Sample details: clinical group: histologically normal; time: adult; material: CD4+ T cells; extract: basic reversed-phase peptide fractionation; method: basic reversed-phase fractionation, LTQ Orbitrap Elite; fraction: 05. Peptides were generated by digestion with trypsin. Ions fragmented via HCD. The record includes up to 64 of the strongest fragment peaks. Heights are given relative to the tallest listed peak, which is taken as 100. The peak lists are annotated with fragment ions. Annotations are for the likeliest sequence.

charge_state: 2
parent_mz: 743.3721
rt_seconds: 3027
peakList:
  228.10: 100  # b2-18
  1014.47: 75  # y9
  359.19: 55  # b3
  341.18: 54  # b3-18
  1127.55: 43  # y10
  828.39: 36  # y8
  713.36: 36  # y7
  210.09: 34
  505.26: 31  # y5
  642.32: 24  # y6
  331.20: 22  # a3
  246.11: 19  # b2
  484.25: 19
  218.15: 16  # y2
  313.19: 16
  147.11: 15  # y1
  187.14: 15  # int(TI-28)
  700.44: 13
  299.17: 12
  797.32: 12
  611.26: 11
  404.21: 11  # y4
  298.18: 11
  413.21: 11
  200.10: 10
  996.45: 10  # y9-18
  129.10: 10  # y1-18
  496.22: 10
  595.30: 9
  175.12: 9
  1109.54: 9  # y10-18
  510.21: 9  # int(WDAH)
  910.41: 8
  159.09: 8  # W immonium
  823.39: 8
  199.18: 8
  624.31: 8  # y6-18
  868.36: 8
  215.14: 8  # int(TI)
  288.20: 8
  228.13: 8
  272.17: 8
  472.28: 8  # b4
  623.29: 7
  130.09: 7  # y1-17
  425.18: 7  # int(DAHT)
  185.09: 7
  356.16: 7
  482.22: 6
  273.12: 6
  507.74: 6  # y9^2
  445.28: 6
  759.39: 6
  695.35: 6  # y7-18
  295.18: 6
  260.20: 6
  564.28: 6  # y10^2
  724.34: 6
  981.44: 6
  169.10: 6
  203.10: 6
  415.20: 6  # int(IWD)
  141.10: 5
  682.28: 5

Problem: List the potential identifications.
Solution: [Carbamyl]-TTIIWDAHTGEAK (99%)

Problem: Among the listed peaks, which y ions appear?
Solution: y1, y2, y4, y5, y6, y7, y8, y9 and y10.

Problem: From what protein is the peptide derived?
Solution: F-box-like/WD repeat-containing protein TBL1Y (TBL1Y, Q9BQ87), residues 299 to 311 (not unique: other genes encoding it, 2).

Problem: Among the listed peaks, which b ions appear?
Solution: b2, b3 and b4.